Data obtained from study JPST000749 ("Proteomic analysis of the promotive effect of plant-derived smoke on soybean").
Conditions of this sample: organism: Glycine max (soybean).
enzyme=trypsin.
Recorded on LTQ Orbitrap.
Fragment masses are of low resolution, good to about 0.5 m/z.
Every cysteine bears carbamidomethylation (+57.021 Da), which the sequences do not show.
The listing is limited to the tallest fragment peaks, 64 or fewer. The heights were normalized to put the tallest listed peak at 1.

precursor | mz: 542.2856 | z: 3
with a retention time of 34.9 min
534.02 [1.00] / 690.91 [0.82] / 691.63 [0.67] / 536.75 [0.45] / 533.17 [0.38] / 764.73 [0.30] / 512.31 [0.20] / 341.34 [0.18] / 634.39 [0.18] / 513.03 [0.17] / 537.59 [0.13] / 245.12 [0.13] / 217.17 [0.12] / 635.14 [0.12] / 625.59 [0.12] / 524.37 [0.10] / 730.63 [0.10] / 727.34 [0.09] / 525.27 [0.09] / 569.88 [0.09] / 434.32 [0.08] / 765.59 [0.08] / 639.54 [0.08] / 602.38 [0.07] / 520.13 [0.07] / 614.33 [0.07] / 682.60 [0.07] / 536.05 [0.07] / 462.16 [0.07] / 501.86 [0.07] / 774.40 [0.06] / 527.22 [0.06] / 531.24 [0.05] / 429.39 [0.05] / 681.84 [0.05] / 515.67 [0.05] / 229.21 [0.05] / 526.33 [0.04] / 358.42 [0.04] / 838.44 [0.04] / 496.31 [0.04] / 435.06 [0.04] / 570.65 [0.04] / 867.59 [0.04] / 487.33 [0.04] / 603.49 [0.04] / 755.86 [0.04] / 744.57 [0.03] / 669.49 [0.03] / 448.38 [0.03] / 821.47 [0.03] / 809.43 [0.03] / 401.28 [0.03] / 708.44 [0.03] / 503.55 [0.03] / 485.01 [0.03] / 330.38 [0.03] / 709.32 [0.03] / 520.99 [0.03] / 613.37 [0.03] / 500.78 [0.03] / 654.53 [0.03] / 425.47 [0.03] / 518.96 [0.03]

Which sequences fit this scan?
PFIEDGVHSQNLIR
Conf.: near certain

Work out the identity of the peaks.
217.17: a2
245.12: b2
358.42: b3
401.28: y3
434.32: y7^2+
487.33: b4
512.31: y9^2+
536.75: parent-H2O^3+
569.88: y10^2+
602.38: b5
603.49: b5 isotope
625.59: y11-H2O^2+ or y5-H2O
634.39: y11^2+
690.91: y12^2+
730.63: y6
764.73: y13^2+
867.59: y7